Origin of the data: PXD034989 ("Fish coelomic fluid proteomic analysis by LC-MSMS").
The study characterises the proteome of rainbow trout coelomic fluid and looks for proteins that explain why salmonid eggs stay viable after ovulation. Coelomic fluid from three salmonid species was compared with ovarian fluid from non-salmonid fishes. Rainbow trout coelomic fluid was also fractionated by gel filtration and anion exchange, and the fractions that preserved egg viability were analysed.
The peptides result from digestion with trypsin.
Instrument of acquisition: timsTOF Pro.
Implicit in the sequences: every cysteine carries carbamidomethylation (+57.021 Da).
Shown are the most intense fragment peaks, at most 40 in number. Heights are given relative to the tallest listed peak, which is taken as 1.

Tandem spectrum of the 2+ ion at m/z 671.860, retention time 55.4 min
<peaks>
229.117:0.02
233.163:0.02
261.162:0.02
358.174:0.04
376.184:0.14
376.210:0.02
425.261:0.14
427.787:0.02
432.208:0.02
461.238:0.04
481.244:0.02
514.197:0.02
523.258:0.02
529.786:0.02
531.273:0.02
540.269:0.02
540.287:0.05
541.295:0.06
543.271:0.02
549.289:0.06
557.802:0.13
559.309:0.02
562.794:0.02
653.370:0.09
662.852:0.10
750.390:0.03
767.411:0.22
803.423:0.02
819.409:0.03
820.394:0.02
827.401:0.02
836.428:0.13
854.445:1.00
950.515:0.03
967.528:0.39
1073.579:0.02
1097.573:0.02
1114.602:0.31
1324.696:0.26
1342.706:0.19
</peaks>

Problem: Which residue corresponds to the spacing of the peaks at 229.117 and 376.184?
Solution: gap=147.067; residue=phenylalanine (F); residue mass=147.068

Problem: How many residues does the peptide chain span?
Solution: It contains 11 residues.

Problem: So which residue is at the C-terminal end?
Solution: Arginine, symbol R.

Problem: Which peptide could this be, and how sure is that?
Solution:
1) EVFISNLDHLR (99%)

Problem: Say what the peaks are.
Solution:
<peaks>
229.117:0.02 b2
233.163:0.02 ?
261.162:0.02 ?
358.174:0.04 b3-H2O
376.184:0.14 b3
376.210:0.02 ?
425.261:0.14 y3
427.787:0.02 ?
432.208:0.02 ?
461.238:0.04 ?
481.244:0.02 ?
514.197:0.02 ?
523.258:0.02 y4-NH3
529.786:0.02 ?
531.273:0.02 ?
540.269:0.02 ?
540.287:0.05 y4
541.295:0.06 ?
543.271:0.02 ?
549.289:0.06 y9-NH3(2+)
557.802:0.13 y9(2+)
559.309:0.02 ?
562.794:0.02 ?
653.370:0.09 y5
662.852:0.10 prec-H2O(2+)
750.390:0.03 y6-NH3
767.411:0.22 y6
803.423:0.02 b7
819.409:0.03 ?
820.394:0.02 ?
827.401:0.02 ?
836.428:0.13 y7-H2O
854.445:1.00 y7
950.515:0.03 ?
967.528:0.39 y8
1073.579:0.02 ?
1097.573:0.02 y9-NH3
1114.602:0.31 y9
1324.696:0.26 ?
1342.706:0.19 prec
</peaks>

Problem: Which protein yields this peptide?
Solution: Neprilysin (MME, A0A8K9Y2K6, Oncorhynchus mykiss), residues 471 to 481 (not unique: other genes encoding it, 4).

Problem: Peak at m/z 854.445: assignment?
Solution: m/z 854.445 is assigned as y7, that is, the last 7 residues (SNLDHLR), charge 1+.